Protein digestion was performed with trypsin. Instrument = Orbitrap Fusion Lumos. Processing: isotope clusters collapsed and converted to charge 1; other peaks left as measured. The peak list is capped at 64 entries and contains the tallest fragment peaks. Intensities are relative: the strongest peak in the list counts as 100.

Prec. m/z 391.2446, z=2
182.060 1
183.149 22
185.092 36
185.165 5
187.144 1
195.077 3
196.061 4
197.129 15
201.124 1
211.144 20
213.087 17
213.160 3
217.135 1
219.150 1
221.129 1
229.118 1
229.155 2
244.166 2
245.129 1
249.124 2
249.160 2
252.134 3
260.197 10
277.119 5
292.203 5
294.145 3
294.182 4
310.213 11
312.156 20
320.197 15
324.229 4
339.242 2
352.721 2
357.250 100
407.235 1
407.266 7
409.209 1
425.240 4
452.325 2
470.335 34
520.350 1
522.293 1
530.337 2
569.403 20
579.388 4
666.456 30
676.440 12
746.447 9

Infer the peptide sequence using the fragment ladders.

At charge 2+, a precursor m/z of 391.2446 gives a neutral mass of 780.475 Da.

y ions in order from the C-terminus, measured from water plus a proton (19.018):
y2 260.197: +241.179 = a gap consistent with K + L/I
y3 357.250: +97.053 = P
y4 470.335: +113.085 = L/I
y5 569.403: +99.068 = V
y6 666.456: +97.053 = P
The gap from the last y ion to the whole peptide (MH+) is 115.03, which corresponds to D

Here is the b series, read from the N-terminus and starting from a proton (1.007):
b2 213.087: +212.080 = a gap consistent with D + P
b3 312.156: +99.069 = V
b4 425.240: +113.084 = L/I
b5 522.293: +97.053 = P
Difference between MH+ less water and the last b ion: 241.18 = a gap consistent with K + L/I

Together the steps give DPVLP[gap 241.179], with each open stretch written as its mass. Leu and Ile weigh the same, so both are written L.

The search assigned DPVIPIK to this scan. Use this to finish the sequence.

Gap 241.179 -> IK (241.179)
Its calculated mass is 780.475 Da, and the precursor gives 780.475.

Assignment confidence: very strong
What each peak is: y2 +IK = 260.197, y3 +P = 357.250, y4 +I = 470.335, y5 +V = 569.403, y6 +P = 666.456, b2 +DP = 213.087, b3 +V = 312.156, b4 +I = 425.240, b5 +P = 522.293, y3-H2O = 339.242, y4-H2O = 452.325, b2-H2O = 195.077, b3-H2O = 294.145, a2 = 185.092, internal IP-CO = 183.149, internal VI-CO = 185.165, internal PV = 197.129, internal IP = 211.144, internal VI = 213.160, internal PVI = 310.213, internal IPI = 324.229, internal PVIP = 407.266, internal PVIPI = 520.350